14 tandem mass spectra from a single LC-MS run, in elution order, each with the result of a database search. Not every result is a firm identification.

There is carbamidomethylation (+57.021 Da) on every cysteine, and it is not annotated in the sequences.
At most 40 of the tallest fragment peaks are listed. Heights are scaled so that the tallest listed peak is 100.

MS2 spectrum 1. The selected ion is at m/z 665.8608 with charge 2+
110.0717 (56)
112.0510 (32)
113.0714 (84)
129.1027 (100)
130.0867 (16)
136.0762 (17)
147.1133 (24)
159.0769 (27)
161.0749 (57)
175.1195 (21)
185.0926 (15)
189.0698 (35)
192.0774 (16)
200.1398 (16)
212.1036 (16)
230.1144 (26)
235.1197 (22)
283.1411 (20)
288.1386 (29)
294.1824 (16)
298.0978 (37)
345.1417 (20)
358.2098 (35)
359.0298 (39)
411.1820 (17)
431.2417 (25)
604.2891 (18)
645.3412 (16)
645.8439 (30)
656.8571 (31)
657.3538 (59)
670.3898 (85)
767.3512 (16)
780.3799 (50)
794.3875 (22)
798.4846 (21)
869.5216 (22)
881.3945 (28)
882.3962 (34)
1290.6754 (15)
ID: QTTMAKPAEVVR
Match confidence: 90%
Matched peaks: y1 (175.1195), y6 (670.3898), y7 (798.4846), y8 (869.5216), b2 (230.1144), b2-H2O (212.1036), precursor-H2O^2 (656.8571), precursor-NH3^2 (657.3538)

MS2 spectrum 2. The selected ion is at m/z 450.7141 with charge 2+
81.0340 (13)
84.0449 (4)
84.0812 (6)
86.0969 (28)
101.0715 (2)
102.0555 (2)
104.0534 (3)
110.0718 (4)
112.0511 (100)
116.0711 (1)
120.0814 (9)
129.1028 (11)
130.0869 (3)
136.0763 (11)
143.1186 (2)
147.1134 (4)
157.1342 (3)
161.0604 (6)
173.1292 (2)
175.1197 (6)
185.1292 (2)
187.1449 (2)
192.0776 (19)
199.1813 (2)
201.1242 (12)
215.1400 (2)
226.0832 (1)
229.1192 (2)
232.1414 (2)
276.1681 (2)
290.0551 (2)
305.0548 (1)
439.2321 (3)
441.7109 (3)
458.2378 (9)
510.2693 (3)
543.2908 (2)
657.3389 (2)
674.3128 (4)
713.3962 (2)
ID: QDFAYTR
Match confidence: 90%
Matched peaks: y1 (175.1197), y2 (276.1681), y3 (439.2321), y4 (510.2693), y5 (657.3389), b2-H2O (226.0832), a1 (101.0715), precursor-H2O^2 (441.7109), immonium Q-NH3 (84.0449), immonium F (120.0814), immonium Y (136.0763)

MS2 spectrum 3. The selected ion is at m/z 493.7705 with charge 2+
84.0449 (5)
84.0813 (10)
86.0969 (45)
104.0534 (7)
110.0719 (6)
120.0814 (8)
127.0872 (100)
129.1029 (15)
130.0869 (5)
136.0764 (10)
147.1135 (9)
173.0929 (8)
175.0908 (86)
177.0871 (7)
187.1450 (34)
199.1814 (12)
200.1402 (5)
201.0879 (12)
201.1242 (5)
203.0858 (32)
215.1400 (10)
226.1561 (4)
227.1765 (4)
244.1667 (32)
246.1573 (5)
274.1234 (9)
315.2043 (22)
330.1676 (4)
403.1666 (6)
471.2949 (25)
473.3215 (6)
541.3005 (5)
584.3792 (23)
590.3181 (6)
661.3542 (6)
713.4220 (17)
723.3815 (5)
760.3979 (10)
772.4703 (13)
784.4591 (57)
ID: AMAEIGVAPK
Match confidence: 99%
Matched peaks: y1 (147.1135), y2 (244.1667), y3 (315.2043), y5 (471.2949), y6 (584.3792), y7 (713.4220), y8 (784.4591), b2 (203.0858), b3 (274.1234), b4 (403.1666), y1-H2O (129.1029), y1-NH3 (130.0869), y2-H2O (226.1561), a2 (175.0908), internal AE-CO (173.0929), internal AE (201.0879), immonium E-H2O (84.0449), immonium K-NH3 (84.0813), immonium L/I (86.0969), immonium M (104.0534)

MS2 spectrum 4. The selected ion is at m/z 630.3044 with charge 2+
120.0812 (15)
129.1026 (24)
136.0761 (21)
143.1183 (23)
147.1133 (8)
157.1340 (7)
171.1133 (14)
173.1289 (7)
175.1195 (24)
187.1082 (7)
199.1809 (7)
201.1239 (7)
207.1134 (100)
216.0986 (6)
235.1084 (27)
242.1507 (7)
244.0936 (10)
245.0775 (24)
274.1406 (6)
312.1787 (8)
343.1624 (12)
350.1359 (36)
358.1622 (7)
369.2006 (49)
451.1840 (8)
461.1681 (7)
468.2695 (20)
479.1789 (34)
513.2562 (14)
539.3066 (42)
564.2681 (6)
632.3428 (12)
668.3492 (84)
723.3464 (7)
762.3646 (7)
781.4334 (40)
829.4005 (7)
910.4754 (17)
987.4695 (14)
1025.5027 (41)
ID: SFDEIEAVGHR
Match confidence: 99%
Matched peaks: y1 (175.1195), y2 (312.1787), y3 (369.2006), y4 (468.2695), y5 (539.3066), y6 (668.3492), y7 (781.4334), y8 (910.4754), y9 (1025.5027), y9^2 (513.2562), b2 (235.1084), b3 (350.1359), b4 (479.1789), b4-H2O (461.1681), a2 (207.1134), a4 (451.1840), internal AV-CO (143.1183), internal AV (171.1133), internal DE (245.0775), internal DEI (358.1622), immonium F (120.0812)

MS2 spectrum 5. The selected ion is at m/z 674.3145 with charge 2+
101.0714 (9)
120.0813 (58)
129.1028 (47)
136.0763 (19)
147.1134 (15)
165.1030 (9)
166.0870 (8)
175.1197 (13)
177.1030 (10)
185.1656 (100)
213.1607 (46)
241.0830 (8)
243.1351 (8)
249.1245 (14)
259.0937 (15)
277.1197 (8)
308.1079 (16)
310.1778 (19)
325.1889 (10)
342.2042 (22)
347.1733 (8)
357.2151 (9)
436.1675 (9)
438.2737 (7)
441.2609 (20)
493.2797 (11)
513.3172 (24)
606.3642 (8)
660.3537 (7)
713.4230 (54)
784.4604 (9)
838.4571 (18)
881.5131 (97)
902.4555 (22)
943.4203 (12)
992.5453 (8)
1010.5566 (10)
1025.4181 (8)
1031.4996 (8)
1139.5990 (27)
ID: EFKFDNAADYK
Match confidence: 90%
Matched peaks: y1 (147.1134), y2 (310.1778), y8 (943.4203), b2 (277.1197), y1-H2O (129.1028), a2 (249.1245), immonium F (120.0813), immonium Y (136.0763)
Probably mixed in: IGFEGGQM(ox)PIQR/2 at m/z 674.84, with y1 (175.1197), y4 (513.3172), y5 (660.3537), y8 (902.4555), y9 (1031.4996)

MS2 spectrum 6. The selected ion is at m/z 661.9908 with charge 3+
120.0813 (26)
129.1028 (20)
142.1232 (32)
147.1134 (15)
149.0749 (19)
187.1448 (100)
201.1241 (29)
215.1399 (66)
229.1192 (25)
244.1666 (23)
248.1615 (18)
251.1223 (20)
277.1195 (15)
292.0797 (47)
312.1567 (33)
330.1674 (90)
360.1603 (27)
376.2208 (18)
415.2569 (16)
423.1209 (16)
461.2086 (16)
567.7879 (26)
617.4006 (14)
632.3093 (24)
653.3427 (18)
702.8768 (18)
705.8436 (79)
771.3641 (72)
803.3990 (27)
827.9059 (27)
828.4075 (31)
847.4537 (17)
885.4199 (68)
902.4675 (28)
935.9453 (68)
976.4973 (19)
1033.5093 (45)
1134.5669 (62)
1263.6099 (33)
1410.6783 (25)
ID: ITDLMFEGTEDDLKQTK
Match confidence: 99%
Matched peaks: y1 (147.1134), y2 (248.1615), y3 (376.2208), y5 (617.4006), y7 (847.4537), y8 (976.4973), y10 (1134.5669), y10^2 (567.7879), y11 (1263.6099), y11^2 (632.3093), y12 (1410.6783), y12^2 (705.8436), y13^2 (771.3641), y14^2 (827.9059), y15^2 (885.4199), y16^2 (935.9453), b2 (215.1399), b3 (330.1674), y1-H2O (129.1028), b3-H2O (312.1567), a2 (187.1448), internal DL-CO (201.1241), internal DL (229.1192), internal FE (277.1195), internal DLM (360.1603), internal TDLM (461.2086), immonium F (120.0813), y14^2 isotope (828.4075)

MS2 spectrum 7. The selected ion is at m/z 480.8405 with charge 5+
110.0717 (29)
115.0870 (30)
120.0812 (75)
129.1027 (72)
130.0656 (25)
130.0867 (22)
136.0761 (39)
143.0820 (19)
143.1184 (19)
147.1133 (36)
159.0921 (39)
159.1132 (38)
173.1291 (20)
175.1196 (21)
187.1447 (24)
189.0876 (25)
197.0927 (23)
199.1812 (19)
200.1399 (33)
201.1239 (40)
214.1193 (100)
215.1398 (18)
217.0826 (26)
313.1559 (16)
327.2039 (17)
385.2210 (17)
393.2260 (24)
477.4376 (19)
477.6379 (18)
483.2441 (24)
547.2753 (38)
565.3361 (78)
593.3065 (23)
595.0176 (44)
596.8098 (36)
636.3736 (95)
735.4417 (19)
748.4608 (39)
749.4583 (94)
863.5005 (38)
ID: KTDLSREEFLTHAWDWTHK
Match confidence: 60%
Matched peaks: y1 (147.1133), y3 (385.2210), y1-H2O (129.1027), y1-NH3 (130.0867), precursor-NH3^5 (477.4376), immonium H (110.0717), immonium F (120.0812), immonium W (159.0921), precursor-NH3^5 isotope (477.6379)

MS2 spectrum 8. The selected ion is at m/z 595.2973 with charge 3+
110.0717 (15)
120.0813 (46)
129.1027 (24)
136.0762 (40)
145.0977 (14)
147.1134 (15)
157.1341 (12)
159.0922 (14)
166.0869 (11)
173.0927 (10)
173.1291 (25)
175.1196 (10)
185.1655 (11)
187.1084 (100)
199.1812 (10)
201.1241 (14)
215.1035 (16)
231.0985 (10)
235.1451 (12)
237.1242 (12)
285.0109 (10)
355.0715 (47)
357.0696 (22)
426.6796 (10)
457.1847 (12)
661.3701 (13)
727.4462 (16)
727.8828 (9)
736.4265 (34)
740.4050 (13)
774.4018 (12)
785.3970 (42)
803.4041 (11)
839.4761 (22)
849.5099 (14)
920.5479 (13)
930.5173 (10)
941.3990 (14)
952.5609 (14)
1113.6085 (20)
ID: DVDGFHPANVASLWQK
Match confidence: 90%
Matched peaks: y1 (147.1134), y5 (661.3701), y10 (1113.6085), y13^2 (727.8828), y14^2 (785.3970), b2 (215.1035), y1-H2O (129.1027), a2 (187.1084), internal DGFH (457.1847), immonium H (110.0717), immonium F (120.0813), immonium W (159.0922)

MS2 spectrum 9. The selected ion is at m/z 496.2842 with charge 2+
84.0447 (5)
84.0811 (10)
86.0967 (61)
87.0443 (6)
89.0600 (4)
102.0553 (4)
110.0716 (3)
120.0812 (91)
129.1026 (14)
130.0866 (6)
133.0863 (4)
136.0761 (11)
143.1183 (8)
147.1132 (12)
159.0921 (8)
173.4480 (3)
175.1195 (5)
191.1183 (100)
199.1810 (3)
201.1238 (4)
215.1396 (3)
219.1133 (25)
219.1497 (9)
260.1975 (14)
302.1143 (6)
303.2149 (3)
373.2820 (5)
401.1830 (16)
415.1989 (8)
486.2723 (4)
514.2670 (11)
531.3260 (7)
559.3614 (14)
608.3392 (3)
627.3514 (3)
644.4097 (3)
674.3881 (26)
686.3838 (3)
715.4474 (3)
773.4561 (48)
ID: AFVDWIIK
Match confidence: 99%
Matched peaks: y1 (147.1132), y2 (260.1975), y3 (373.2820), y4 (559.3614), y5 (674.3881), y6 (773.4561), b2 (219.1133), y1-H2O (129.1026), y1-NH3 (130.0866), b4-H2O (415.1989), a2 (191.1183), internal DW (302.1143), internal VDW (401.1830), internal VDWI (514.2670), immonium K-NH3 (84.0811), immonium L/I (86.0967), immonium F (120.0812), immonium W (159.0921)

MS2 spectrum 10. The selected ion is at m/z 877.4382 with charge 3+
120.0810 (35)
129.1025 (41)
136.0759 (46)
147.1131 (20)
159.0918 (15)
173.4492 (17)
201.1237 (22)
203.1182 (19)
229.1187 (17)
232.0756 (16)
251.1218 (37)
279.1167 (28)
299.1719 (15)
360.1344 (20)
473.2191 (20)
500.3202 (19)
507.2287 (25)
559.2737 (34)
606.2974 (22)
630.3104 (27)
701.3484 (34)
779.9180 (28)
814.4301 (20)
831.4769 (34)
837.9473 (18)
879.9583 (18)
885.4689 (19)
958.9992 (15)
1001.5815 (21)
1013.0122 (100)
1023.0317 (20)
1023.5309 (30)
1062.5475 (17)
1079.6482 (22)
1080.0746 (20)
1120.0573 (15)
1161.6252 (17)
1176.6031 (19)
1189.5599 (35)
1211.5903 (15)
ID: FMLDVPADATKGEVEAAALAAPDAEK
Match confidence: 90%
Matched peaks: y1 (147.1131), y5 (559.2737), y6 (630.3104), y7 (701.3484), y8 (814.4301), y9 (885.4689), y21^2 (1013.0122), y22^2 (1062.5475), y23^2 (1120.0573), y24^2 (1176.6031), b2 (279.1167), b4 (507.2287), b5 (606.2974), y1-H2O (129.1025), a2 (251.1218), internal LD-CO (201.1237), internal LD (229.1187), immonium F (120.0810)

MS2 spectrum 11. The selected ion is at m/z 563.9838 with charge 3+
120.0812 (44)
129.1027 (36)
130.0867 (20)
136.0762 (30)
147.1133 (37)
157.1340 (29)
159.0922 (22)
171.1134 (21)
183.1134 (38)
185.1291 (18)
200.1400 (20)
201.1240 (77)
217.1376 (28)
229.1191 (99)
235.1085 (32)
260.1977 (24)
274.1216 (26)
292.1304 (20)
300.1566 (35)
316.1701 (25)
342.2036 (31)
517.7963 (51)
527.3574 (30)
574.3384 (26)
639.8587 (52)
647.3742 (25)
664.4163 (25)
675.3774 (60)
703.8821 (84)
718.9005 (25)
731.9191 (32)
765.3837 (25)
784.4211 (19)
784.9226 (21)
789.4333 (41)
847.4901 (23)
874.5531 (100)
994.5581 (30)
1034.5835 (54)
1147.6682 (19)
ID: IGLPDSIFSITVDGKK
Match confidence: 90%
Matched peaks: y1 (147.1133), y6 (647.3742), y8 (847.4901), y9 (994.5581), y13^2 (703.8821), b2 (171.1134), y1-H2O (129.1027), y1-NH3 (130.0867), immonium F (120.0812)

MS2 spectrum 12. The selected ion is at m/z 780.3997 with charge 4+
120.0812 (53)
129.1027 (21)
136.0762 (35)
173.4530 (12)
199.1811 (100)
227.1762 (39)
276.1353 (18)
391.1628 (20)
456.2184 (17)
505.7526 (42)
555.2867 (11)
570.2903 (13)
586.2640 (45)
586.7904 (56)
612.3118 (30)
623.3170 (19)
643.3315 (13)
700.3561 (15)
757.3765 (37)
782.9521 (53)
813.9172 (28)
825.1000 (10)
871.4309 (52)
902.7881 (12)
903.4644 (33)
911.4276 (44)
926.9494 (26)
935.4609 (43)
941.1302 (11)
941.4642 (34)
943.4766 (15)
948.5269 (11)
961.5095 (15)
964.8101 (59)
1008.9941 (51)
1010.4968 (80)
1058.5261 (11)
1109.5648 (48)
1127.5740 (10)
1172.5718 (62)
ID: LIADM(ox)SSDIFSRPVDISKYDLIYGGAQK
Match confidence: 60%
Matched peaks: y6 (623.3170), y10 (1127.5740), y24^3 (902.7881), y25^3 (941.1302), y26^3 (964.8101), b2 (227.1762), b20^3 (757.3765), y1-H2O (129.1027), y10-H2O (1109.5648), y10-H2O^2 (555.2867), a2 (199.1811), immonium F (120.0812), immonium Y (136.0762), y25^3 isotope (941.4642)

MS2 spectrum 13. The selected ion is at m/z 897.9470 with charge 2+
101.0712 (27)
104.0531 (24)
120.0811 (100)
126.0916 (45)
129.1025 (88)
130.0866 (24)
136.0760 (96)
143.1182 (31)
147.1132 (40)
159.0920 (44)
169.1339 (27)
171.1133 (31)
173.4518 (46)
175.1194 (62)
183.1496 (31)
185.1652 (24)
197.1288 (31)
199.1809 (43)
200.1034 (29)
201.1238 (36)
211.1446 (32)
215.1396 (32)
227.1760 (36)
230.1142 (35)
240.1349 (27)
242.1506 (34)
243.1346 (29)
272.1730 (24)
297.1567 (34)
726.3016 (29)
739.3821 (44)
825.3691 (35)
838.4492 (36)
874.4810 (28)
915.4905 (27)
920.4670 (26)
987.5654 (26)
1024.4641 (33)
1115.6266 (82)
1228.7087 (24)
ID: GYDCALGAIEMINLVR
Match confidence: 90%
Matched peaks: y1 (175.1194), y7 (874.4810), y8 (987.5654), y10 (1115.6266), y11 (1228.7087), internal ALG (242.1506), immonium M (104.0531), immonium Y (136.0760)

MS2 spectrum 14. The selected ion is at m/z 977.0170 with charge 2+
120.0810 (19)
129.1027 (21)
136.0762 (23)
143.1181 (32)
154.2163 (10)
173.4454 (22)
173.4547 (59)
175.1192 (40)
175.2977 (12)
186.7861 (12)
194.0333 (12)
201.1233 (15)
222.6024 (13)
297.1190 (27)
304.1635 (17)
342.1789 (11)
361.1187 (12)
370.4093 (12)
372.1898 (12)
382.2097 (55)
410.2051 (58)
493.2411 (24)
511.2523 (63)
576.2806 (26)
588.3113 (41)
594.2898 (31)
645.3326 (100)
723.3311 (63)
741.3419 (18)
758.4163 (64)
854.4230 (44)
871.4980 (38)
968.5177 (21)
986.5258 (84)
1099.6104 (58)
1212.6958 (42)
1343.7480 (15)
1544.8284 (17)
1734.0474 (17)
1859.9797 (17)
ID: (pyro)-QQGITTELLDILGGQVER
Match confidence: 99%
Matched peaks: y1 (175.1192), y2 (304.1635), y5 (588.3113), y6 (645.3326), y7 (758.4163), y8 (871.4980), y9 (986.5258), y10 (1099.6104), y11 (1212.6958), b3 (297.1190), b4 (410.2051), b5 (511.2523), b7 (741.3419), b8 (854.4230), b5-H2O (493.2411), b6-H2O (594.2898), b7-H2O (723.3311), a4 (382.2097), internal GGQV (342.1789)

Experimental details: Conditions of this sample: organism: mouse cecal microbiota; treatment: 100% U-13C glucose labelling; medium: deoxygenated M9 medium with 0.3 g/L sodium thioglycolate; setting: anaerobic incubation. Enzyme: trypsin. Acquired on Orbitrap Fusion Lumos with HCD.